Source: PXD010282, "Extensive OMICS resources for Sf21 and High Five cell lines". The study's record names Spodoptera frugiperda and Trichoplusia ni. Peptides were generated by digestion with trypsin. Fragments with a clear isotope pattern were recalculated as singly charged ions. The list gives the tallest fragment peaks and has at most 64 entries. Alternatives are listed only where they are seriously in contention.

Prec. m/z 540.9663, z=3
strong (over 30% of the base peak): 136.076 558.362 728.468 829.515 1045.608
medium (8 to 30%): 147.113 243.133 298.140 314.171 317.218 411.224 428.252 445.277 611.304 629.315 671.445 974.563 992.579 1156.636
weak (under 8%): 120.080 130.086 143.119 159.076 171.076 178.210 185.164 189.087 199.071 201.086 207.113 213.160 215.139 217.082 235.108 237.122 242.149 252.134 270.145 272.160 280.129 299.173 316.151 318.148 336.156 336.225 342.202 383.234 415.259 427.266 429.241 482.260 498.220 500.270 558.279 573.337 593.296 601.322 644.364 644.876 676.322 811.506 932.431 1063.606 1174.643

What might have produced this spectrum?
ESVLEAYTGIIQGLK
Match probability: 99%

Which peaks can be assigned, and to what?
130.086	y1-NH3
136.076	Imm-Y
147.113	y1
159.076	internal-TG
185.164	internal-VL-CO
189.087	a2
199.071	b2-H2O
201.086	internal-EA
207.113	internal-AY-CO
213.160	internal-VL
215.139	internal-LE-CO
217.082	b2
235.108	internal-AY
242.149	internal-IQ
243.133	internal-LE
272.160	internal-TGI
298.140	b3-H2O
299.173	internal-IQG
314.171	internal-LEA
316.151	b3
317.218	y3
336.156	internal-AYT
336.225	y6++
342.202	internal-VLE
411.224	b4-H2O
415.259	y8++
427.266	y4-H2O
428.252	y4-NH3
445.277	y4
558.279	b5
558.362	y5
601.322	a6
611.304	b6-H2O
629.315	b6
644.364	y12-H2O++
671.445	y6
728.468	y7
811.506	y8-H2O
829.515	y8
932.431	b9-H2O
974.563	y9-H2O
992.579	y9
1045.608	y10-H2O
1063.606	y10
1174.643	y11-H2O

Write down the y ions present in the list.
y1, y3, y4, y5, y6, y7, y8, y9 and y10.

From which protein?
SFRICE_008262 (SFRICE_008262, A0A2H1VCV7, Spodoptera frugiperda), residues 818 to 832; the same sequence is also encoded elsewhere (other genes: 2).

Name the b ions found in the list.
b2, b3, b5 and b6.

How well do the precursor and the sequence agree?
m/z (calc) = 540.9663; error = 0.0 ppm.